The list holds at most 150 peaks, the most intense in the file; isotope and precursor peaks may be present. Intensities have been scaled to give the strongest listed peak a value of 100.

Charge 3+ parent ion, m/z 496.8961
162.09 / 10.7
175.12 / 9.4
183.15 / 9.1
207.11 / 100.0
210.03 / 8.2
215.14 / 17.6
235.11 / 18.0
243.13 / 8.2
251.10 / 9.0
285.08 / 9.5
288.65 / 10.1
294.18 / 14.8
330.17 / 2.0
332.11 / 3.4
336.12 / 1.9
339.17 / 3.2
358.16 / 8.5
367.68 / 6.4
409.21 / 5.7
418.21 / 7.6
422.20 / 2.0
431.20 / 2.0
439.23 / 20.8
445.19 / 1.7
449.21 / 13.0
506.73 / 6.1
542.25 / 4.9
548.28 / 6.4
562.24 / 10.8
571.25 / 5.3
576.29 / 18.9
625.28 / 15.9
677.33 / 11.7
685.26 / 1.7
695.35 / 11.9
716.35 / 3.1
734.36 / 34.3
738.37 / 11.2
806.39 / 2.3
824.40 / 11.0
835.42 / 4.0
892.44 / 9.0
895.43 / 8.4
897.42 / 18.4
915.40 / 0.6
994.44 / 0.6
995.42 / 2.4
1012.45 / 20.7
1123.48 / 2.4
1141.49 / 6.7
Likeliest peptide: SFLEDYGTHYTR [confident]
Formula: C67H93N17O22; Monoisotopic mass: 1487.6681 Da; Matched intensity: 68%; Bonds covered: 9 of 11; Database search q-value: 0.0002; Protein match: Complement component C9 (c9, A0A1S3LT49); Species: Salmo salar; Order not fixed by the main ion series: S1-F2, Y10-T11
Fragment annotation:
- 207.11: a2
- 734.36: y6
- 439.23: y3
- 1012.45: y8
- 576.29: y4
- 897.42: y7
- 235.11: b2
- 215.14: internal LE-CO
- 449.21: y7++
- 677.33: y5
- 562.24: y9-H2O++
- 288.65: y4++
- 175.12: y1
- 358.16: internal LED
- 243.13: internal LE
- 1141.49: y9
- 367.68: y6++
- 506.73: y8++
- 571.25: y9++
- 339.17: y5++
- 716.35: y6-H2O
- 995.42: y8-NH3
- 1123.48: y9-H2O
- 422.20: y3-NH3
- 330.17: y5-H2O++
- 336.12: internal DYG
- 994.44: y8-H2O

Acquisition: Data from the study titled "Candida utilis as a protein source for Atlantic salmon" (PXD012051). The biological material was derived from Salmo salar. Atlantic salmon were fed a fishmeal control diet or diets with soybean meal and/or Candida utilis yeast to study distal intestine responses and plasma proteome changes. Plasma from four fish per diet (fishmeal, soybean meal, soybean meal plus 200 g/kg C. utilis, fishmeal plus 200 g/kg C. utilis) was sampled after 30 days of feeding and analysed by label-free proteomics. Recorded for this sample: material: blood plasma. Digest: trypsin. For these measurements the instrument was Q Exactive.